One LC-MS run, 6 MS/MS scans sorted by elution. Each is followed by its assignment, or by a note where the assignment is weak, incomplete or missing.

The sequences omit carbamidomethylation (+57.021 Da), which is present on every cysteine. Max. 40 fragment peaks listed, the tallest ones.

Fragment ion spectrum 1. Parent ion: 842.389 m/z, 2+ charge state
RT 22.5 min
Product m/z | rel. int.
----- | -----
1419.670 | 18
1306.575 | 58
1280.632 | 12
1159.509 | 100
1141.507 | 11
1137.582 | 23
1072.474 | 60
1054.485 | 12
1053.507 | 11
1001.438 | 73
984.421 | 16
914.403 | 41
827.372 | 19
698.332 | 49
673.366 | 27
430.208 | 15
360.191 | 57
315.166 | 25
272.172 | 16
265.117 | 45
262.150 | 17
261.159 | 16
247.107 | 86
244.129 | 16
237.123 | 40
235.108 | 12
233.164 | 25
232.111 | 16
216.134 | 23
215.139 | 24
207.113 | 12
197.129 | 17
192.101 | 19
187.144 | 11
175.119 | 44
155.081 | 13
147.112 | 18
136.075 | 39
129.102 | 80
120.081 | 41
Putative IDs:
* YTLFSASSEGQNHSR | 0.99
Backbone bonds with an ion: 10 of 14
Neutral mass: 1682.763 Da
Assignments: 175.119 is y1, 262.150 is y2, 698.332 is y6, 827.372 is y7, 914.403 is y8, 1001.438 is y9, 1072.474 is y10, 1159.509 is y11, 1306.575 is y12, 1419.670 is y13, 265.117 is b2, 247.107 is b2-H2O, 360.191 is b3-H2O, 237.123 is a2, 187.144 is int. TL-CO, 197.129 is int. TL-H2O, 207.113 is int. FS-CO, 215.139 is int. TL, 233.164 is int. LF-CO, 235.108 is int. FS, 261.159 is int. LF, 120.081 is F immonium, 136.075 is Y immonium

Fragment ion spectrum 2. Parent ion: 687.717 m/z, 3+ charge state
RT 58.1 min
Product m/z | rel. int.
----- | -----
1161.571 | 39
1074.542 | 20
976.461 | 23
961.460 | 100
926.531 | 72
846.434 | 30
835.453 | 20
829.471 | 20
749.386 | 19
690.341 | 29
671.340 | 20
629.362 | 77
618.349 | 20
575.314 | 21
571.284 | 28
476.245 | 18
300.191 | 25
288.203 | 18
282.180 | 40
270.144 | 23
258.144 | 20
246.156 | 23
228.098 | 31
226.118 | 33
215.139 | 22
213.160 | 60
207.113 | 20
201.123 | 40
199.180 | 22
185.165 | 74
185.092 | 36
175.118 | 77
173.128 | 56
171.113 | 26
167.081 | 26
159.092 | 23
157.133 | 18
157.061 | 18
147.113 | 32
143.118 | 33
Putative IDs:
* EKPQANVPSALPSLPAGSGLK | 0.90
Backbone bonds with an ion: 6 of 20
Neutral mass: 2060.129 Da
Assignments: 147.113 is y1, 629.362 is y7, 829.471 is y9, 926.531 is y10, 258.144 is b2, 476.245 is b9^2, 300.191 is y3-NH3, 749.386 is b7-H2O, 846.434 is b8-H2O, 226.118 is int. PAG, 282.180 is int. ALP

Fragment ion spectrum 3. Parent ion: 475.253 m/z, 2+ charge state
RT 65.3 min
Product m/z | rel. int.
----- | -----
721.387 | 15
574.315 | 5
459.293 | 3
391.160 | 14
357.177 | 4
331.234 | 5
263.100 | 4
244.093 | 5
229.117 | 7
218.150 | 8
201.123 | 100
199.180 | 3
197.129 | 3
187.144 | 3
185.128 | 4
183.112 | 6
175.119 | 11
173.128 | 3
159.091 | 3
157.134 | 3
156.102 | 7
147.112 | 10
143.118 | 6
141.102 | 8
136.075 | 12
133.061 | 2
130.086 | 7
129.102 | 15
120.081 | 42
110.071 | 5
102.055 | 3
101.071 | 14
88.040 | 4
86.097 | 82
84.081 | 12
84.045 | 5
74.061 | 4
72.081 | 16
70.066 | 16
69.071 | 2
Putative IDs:
* DIFDQLAK | 0.99
Backbone bonds with an ion: 6 of 7
Neutral mass: 948.491 Da
Assignments: 147.112 is y1, 218.150 is y2, 331.234 is y3, 459.293 is y4, 574.315 is y5, 721.387 is y6, 229.117 is b2, 129.102 is y1-H2O, 130.086 is y1-NH3, 88.040 is a1, 201.123 is a2, 157.134 is int. LA-CO, 185.128 is int. LA, 244.093 is int. DQ, 263.100 is int. FD, 357.177 is int. DQL, 391.160 is int. FDQ, 84.045 is Q-NH3 immonium, 84.081 is K-NH3 immonium, 86.097 is L/I immonium, 101.071 is Q immonium, 120.081 is F immonium

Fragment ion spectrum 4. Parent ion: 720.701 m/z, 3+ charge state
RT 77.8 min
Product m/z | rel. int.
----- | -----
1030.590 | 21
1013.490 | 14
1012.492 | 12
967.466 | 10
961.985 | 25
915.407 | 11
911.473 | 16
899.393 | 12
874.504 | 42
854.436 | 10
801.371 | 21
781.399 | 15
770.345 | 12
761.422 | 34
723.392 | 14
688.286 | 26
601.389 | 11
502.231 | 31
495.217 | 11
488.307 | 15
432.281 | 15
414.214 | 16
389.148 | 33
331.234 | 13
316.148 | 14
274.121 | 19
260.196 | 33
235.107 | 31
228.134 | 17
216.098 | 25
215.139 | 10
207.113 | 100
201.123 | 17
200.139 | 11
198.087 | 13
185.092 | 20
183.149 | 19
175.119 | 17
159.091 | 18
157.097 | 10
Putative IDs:
* IYHCNINSQGVICLDILK | 0.99
Backbone bonds with an ion: 10 of 17
Neutral mass: 2159.081 Da
Assignments: 260.196 is y2, 488.307 is y4, 601.389 is y5, 761.422 is y6, 874.504 is y7, 1030.590 is y9, 414.214 is b3, 688.286 is b5, 801.371 is b6, 915.407 is b7, 389.148 is int. CLD, 502.231 is int. ICLD

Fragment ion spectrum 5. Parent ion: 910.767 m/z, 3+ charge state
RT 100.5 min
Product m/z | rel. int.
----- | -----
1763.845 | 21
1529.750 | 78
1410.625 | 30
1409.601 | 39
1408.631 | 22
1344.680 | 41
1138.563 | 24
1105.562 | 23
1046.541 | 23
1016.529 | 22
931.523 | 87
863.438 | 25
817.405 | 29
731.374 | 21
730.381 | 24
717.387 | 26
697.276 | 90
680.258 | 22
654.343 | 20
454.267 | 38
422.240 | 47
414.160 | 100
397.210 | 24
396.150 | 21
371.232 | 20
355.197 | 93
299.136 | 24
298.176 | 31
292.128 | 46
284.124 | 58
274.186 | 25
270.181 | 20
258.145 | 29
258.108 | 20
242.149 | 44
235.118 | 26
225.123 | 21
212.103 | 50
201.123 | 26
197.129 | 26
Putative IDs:
* GVYQELPNSDPADPNSDPADLIFQK | 0.60
Neutral mass: 2729.279 Da
Assignments: 422.240 is y3, 931.523 is y8, 1046.541 is y9, 1344.680 is y12, 258.145 is y2-NH3

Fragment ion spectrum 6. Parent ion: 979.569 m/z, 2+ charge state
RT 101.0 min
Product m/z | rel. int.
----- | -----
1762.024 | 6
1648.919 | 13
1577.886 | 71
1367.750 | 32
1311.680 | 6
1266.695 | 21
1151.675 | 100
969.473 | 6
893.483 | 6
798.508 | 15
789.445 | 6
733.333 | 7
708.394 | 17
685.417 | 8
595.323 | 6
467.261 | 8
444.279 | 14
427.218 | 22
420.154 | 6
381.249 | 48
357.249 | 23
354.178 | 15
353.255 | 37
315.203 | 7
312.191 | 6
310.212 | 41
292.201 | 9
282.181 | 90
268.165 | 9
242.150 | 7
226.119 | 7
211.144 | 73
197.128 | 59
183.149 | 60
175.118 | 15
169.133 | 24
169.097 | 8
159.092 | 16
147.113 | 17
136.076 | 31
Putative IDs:
* VPLAPITDPQQLQLSPLK | 0.99
Backbone bonds with an ion: 11 of 17
Neutral mass: 1957.123 Da
Assignments: 147.113 is y1, 357.249 is y3, 444.279 is y4, 685.417 is y6, 798.508 is y7, 1151.675 is y10, 1266.695 is y11, 1367.750 is y12, 1577.886 is y14, 789.445 is y14^2, 1648.919 is y15, 1762.024 is y16, 197.128 is b2, 310.212 is b3, 381.249 is b4, 292.201 is b3-H2O, 169.133 is a2, 353.255 is a4, 169.097 is int. AP, 183.149 is int. PL-CO, 211.144 is int. PL, 226.119 is int. PQ, 242.150 is int. QL, 282.181 is int. PLA, 312.191 is int. PIT, 354.178 is int. PQQ, 427.218 is int. PITD, 467.261 is int. PQQL, 595.323 is int. PQQLQ

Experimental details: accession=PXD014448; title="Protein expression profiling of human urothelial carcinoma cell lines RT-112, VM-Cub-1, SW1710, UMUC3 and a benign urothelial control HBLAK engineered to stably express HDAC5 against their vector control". Sample: Homo sapiens. Sample details: strain: UM-UC-3; material: cultured cells; genotype: empty vector control; health: urothelial carcinoma; medium: DMEM GlutaMAX with 10% fetal calf serum. The proteins had been digested by trypsin. Acquisition details: instrument Q Exactive, fragmentation HCD.